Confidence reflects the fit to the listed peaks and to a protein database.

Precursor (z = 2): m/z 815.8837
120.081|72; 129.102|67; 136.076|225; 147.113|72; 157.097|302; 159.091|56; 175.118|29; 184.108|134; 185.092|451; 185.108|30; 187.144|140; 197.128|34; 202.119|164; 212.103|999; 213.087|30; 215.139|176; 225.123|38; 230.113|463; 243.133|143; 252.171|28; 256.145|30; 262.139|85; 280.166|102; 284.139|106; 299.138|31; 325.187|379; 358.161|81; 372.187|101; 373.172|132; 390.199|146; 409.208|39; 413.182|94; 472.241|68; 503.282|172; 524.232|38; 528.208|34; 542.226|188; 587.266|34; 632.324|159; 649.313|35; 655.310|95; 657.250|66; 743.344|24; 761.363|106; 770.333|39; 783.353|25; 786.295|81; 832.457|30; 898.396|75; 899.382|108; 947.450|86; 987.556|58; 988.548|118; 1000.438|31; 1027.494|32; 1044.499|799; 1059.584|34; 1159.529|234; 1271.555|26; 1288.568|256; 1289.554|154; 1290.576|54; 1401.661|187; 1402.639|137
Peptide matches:
1) (cam)-ATIEDPWEEIQDK - 70%
2) something else - 30%
Annotated peaks: 147.113: y1, 262.139: y2, 390.199: y3, 503.282: y4, 632.324: y5, 761.363: y6, 947.450: y7, 1044.499: y8, 1159.529: y9, 1288.568: y10, 1401.661: y11, 230.113: b2, 472.241: b4, 587.266: b5, 129.102: y1-H2O, 372.187: y3-H2O, 373.172: y3-NH3, 1271.555: y10-NH3, 212.103: b2-H2O, 325.187: b3-H2O, 202.119: a2, 185.092: int(DP-CO), 187.144: int(TI-CO), 197.128: int(TI-H2O), 213.087: int(DP), 215.139: int(TI), 225.123: int(IE-H2O), 243.133: int(IE), 256.145: int(PW-CO), 284.139: int(PW), 358.161: int(IED), 413.182: int(PWE), 528.208: int(EDPW), 542.226: int(PWEE), 655.310: int(PWEEI), 159.091: imm. W

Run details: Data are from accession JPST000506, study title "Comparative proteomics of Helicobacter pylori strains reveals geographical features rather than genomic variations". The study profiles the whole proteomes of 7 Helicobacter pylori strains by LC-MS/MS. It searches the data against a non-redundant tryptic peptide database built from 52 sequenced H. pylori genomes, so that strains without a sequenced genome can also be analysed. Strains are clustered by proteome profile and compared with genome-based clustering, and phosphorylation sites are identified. The sample: organism: Helicobacter pylori. Digestion protease: trypsin.